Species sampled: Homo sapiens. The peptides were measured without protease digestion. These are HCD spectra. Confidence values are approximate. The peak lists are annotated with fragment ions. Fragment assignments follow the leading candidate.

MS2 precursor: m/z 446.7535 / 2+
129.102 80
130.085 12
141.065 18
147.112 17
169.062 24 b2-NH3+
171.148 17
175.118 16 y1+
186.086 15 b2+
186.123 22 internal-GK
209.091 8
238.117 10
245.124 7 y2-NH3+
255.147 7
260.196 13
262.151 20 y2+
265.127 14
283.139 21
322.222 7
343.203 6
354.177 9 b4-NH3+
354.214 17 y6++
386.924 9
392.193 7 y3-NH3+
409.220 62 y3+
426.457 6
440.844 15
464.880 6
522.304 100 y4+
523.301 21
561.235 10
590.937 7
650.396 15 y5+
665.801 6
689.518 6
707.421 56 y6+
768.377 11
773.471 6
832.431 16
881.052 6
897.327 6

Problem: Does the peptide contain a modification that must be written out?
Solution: None to report.

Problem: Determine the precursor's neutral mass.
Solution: M = (m/z − 1.00728) × 2 = 891.492 Da.

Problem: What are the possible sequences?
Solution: ANGKLFSR [0.99]

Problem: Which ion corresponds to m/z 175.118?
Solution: Identity of m/z 175.118: y1+ - the last residue (R), charge 1+.

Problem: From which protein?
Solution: Protein TESPA1 (TESPA1, A2RU30), residues 109 to 116.

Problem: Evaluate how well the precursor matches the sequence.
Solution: Theoretical m/z 446.7536; mass error -0.2 ppm.

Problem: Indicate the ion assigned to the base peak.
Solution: m/z 522.304 is labelled y4+, which refers to the last 4 residues (LFSR), charge 1+.